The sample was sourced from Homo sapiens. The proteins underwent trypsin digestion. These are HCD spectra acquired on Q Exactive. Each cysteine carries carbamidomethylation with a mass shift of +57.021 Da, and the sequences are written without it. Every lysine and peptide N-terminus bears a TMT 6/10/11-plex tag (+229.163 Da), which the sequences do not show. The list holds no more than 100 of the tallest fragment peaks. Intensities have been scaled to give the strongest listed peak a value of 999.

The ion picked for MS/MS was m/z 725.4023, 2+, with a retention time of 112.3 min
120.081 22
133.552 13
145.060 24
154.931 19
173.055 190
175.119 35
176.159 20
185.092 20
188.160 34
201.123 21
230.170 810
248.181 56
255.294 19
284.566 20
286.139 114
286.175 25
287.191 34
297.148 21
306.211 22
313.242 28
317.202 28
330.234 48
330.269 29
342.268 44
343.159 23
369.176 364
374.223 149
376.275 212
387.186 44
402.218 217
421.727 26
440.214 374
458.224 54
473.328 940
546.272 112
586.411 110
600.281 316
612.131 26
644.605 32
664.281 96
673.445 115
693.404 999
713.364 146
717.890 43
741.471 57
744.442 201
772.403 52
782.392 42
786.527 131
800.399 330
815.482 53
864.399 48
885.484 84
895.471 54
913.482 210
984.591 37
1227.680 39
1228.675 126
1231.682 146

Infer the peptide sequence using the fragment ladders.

Converting the precursor at m/z 725.4023 (2+) to neutral mass gives 1448.790 Da.

y series, C-terminal end first, starting from the mass of water plus a proton (19.018):
y1 376.275: +357.257 = K(+229.16)
y2 473.328: +97.053 = P
y3 586.411: +113.083 = L/I
y4 673.445: +87.034 = S
y5 786.527: +113.082 = L/I
Delta mass, final y ion to intact peptide (MH+): 663.27 = an open gap

b-ion series, N-terminus onward, starting at 1.007 (a proton):
b1 287.191: +286.184 = G with the terminal +229.16
b2 402.218: +115.027 = D
b4 664.281: +262.063 = a gap that could be D + M(+15.99), or M + M
b6 864.399: +200.118 = a gap that could be L/I + S, or T + V
MH+ less water exceeds the last b ion by 567.39, corresponding to an open gap

The steps fix GD[262.063]LSLPK, where a mass stands for residues that they leave open. Mass does not tell L from I, so L stands for either.

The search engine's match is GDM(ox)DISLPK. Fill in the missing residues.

M(ox)D accounts for the 262.063 gap (calc. 262.062).
Whole peptide: calculated 1448.795 Da, measured 1448.790.

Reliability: 0.99
Peak labels:
* 230.170 = tag ion
* 287.191 = b1
* 374.223 = a2
* 376.275 = y1
* 402.218 = b2
* 473.328 = y2
* 586.411 = y3
* 600.281 = b4-CH4SO
* 664.281 = b4
* 673.445 = y4
* 693.404 = prec-CH4SO++
* 713.364 = b5-CH4SO
* 786.527 = y5
* 800.399 = b6-CH4SO
* 864.399 = b6
* 913.482 = b7-CH4SO
* 984.591 = y7-CH4SO